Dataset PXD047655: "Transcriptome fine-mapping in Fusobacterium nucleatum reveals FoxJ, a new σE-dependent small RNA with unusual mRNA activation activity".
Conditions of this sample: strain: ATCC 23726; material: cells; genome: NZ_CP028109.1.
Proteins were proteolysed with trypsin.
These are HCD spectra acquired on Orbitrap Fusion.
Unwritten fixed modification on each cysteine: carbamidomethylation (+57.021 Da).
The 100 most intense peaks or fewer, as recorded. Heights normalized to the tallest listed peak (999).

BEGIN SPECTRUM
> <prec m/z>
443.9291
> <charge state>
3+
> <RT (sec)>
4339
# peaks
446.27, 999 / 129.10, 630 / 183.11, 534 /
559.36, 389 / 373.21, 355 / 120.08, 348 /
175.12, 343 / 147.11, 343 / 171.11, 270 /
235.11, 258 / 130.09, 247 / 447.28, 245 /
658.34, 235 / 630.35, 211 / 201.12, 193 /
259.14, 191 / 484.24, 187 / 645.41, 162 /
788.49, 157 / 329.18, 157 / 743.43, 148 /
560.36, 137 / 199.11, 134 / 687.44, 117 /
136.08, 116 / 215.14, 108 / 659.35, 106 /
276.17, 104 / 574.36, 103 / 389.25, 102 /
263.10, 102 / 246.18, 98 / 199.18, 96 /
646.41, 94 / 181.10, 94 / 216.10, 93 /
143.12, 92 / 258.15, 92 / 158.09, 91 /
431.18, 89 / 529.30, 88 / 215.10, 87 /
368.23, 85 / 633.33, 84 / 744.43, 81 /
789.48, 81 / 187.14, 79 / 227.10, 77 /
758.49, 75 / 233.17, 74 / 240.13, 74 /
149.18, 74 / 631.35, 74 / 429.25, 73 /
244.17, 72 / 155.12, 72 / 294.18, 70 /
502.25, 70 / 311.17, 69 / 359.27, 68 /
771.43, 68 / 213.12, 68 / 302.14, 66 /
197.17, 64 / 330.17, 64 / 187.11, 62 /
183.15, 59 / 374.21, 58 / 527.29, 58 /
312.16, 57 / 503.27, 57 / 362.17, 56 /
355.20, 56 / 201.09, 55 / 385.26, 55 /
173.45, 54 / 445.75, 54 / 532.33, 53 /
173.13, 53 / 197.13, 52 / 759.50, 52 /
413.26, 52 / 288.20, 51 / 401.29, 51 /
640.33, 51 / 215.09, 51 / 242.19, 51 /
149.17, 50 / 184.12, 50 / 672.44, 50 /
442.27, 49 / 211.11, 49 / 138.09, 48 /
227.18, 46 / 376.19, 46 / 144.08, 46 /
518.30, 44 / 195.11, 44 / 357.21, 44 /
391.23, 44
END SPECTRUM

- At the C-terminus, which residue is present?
  R (arginine).

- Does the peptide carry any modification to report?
  No reportable modification.

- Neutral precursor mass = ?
  Subtract 1.00728 from the m/z and multiply the result by 3: 1328.765 Da.

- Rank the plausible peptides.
  KVETAEILGITR
Match probability: 0.99

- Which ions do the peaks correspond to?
  175.12 (y1), 276.17 (y2), 389.25 (y3), 446.27 (y4), 559.36 (y5), 672.44 (y6), 357.21 (b3), 529.30 (b5), 658.34 (b6), 771.43 (b7), 158.09 (y1-NH3), 259.14 (y2-NH3), 429.25 (y4-NH3), 640.33 (b6-H2O), 630.35 (a6), 743.43 (a7), 302.14 (ETA internal), 312.16 (VET-H2O internal), 330.17 (VET internal), 431.18 (ETAE internal), 447.28 (y4 iso1), 560.36 (y5 iso1), 631.35 (a6 iso1), 659.35 (b6 iso1), 744.43 (a7 iso1)
Probably mixed in: PTLSQLVK, 2+, precursor 443.27. Ions: 147.11 (y1), 199.11 (b2), 246.18 (y2), 359.27 (y3), 527.29 (b5), 574.36 (y5), 687.44 (y6), 788.49 (y7)